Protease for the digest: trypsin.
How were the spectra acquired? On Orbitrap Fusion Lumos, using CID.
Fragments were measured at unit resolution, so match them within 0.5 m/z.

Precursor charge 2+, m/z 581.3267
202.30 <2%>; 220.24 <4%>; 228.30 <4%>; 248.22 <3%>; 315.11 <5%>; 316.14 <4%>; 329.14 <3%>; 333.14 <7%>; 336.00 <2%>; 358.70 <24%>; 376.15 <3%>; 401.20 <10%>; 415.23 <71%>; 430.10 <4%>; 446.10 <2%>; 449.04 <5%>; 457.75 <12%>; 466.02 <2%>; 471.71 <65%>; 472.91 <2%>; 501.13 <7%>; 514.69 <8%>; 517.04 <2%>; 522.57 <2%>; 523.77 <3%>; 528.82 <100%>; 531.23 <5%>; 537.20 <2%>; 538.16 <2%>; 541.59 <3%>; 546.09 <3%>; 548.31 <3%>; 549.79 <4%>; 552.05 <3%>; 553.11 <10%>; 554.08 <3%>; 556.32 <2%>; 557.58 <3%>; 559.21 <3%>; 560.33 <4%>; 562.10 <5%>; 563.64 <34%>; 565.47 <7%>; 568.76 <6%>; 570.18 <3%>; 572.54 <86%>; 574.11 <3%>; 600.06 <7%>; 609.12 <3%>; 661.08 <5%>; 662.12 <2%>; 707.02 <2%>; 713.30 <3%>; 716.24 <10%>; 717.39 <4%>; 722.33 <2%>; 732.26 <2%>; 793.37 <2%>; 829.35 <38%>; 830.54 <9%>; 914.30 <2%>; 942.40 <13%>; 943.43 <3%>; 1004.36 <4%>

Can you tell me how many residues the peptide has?
8 amino acid residues.

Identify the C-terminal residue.
Serine, S.

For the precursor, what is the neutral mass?
The expression (m/z − 1.00728) × 2 evaluates to 1160.639 Da.

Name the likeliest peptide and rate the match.
[+229.1629]-VSHYIINS
Estimated confidence: near certain

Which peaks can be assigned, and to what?
y_3-H2O	315.11
b_1	329.14
y_3	333.14
b_4++	358.70
b_5++	415.23
y_4	446.10
b_6++	471.71
b_7++	528.82
b_3	553.11
b_3 M+1	554.08
precursor-H2O++	572.54
y_5	609.12
b_4	716.24
b_4 M+1	717.39
b_5	829.35
b_5 M+1	830.54
b_6	942.40
b_6 M+1	943.43

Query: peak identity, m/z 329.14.
m/z 329.14, ion b_1, the first residue (V), charge 1+.

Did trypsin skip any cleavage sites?
No, none.

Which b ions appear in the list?
b1, b3, b4, b5, b6 and b7.